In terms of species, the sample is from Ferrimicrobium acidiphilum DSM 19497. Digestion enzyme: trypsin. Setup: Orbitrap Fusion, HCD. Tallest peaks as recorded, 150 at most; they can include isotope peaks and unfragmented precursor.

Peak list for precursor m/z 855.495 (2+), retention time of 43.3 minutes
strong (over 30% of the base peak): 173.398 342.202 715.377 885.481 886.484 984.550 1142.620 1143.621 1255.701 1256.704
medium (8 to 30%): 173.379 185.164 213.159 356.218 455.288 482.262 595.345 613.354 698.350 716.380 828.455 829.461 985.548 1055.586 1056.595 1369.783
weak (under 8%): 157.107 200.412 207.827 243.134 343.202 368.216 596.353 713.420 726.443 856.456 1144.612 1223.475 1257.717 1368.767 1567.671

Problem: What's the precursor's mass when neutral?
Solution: Applying (m/z − 1.00728) × 2 yields 1708.975 Da.

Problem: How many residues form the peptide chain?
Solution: 16 residues in total.

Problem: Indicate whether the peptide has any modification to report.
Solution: No, none.

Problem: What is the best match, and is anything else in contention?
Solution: VLEILSAVGLPLNSER
Reliability: high

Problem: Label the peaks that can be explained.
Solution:
157.107 → y1-18
185.164 → a2
213.159 → b2
243.134 → internal-LE
342.202 → b3
343.202 → b3 iso1
356.218 → internal-LEI
455.288 → b4
698.350 → y6-17
715.377 → y6
716.380 → y6 iso1
726.443 → b7
828.455 → y7
829.461 → y7 iso1
885.481 → y8
886.484 → y8 iso1
984.550 → y9
985.548 → y9 iso1
1055.586 → y10
1056.595 → y10 iso1
1142.620 → y11
1143.621 → y11 iso1
1255.701 → y12
1256.704 → y12 iso1
1257.717 → y12 iso2

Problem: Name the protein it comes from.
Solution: Oligopeptide transport ATP-binding protein OppF (oppF1, A0A0D8FR66), residues 130 to 145.

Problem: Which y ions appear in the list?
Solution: y6, y7, y8, y9, y10, y11 and y12.